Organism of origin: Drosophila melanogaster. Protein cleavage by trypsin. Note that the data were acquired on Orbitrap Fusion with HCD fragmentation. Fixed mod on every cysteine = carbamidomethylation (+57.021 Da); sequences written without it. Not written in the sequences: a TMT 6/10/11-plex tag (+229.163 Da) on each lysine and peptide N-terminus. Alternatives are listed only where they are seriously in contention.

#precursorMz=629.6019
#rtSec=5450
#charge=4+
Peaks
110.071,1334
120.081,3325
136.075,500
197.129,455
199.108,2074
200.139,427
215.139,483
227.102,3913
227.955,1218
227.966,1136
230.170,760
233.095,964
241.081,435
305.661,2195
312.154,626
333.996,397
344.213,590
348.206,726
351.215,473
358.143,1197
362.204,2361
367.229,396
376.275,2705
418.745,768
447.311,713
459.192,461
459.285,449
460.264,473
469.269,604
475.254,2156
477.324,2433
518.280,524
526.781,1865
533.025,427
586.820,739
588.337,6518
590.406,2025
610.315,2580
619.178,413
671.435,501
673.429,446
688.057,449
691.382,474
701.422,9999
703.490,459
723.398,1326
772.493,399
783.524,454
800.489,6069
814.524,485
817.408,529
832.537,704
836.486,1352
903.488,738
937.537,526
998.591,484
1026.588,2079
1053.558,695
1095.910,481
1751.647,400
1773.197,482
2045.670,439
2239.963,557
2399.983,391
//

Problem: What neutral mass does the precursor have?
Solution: 2514.378 Da, where the mass equals 4 times (m/z − 1.00728).

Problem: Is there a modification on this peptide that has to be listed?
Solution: Nope.

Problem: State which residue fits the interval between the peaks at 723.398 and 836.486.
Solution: The distance between the peaks is 113.088, which fits the residue mass of leucine or isoleucine (L/I), 113.084.

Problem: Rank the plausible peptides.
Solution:
1. HNEIITDFQEQVEILTK	secure

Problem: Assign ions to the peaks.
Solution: 110.07 = immonium H | 120.08 = immonium F | 230.17 = intact tag | 305.66 = b3^2 | 362.20 = b4^2 | 367.23 = b1 | 376.28 = y1 | 418.75 = b5^2 | 460.26 = b6-18^2 | 469.27 = b6^2 | 477.32 = y2 | 526.78 = b7^2 | 590.41 = y3 | 610.32 = b3 | 703.49 = y4 | 723.40 = b4 | 814.52 = y5-18 | 832.54 = y5 | 836.49 = b5 | 937.54 = b6